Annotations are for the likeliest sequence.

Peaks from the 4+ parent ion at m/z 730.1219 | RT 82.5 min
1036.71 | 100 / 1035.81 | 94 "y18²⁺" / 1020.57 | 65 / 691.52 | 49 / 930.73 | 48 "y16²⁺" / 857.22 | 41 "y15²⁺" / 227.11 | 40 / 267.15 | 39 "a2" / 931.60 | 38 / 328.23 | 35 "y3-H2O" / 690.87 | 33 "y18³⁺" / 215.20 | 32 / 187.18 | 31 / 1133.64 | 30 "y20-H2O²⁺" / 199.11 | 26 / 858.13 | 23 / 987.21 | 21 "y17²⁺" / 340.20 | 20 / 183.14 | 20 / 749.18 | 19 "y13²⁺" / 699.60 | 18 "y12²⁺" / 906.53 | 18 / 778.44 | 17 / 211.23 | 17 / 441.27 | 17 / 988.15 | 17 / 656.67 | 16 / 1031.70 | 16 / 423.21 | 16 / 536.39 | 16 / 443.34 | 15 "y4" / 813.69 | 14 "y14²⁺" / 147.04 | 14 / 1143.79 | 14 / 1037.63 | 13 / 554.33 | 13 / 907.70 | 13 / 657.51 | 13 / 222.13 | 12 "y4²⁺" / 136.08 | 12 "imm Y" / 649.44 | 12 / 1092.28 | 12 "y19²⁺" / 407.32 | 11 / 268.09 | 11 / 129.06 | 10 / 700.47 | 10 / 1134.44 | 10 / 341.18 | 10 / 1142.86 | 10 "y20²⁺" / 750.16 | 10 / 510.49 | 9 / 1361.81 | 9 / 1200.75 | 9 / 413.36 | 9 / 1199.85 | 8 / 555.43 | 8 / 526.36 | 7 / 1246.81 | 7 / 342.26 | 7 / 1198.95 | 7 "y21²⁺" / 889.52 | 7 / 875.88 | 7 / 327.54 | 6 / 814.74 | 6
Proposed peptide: MYPELTLPLFSEVSQRFPTTHPNGR
Est. probability: 99%
PTMs: none | Molecular formula: C132H201N35O38S | Monoisotopic mass: 2916.4592 Da | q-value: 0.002 | Protein: Protein furry homolog (Fry, E9Q8I9) | Protein positions: 1329-1353 | Protein's organism: Mus musculus | Neutral mass: 2916.458 Da | Order not fixed by the main ion series: M1-E4, S14-H21, P22-R25

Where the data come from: The sample under study is from Mus musculus. Sample conditions: strain: Swiss; material: brain synaptic membrane fraction; time: postnatal day 15; extract: immunoprecipitation, on-bead tryptic digest. The protease used was trypsin. Data were collected with HCD fragmentation on Orbitrap Fusion Lumos. Fragments were measured at unit resolution, so match them within 0.5 m/z.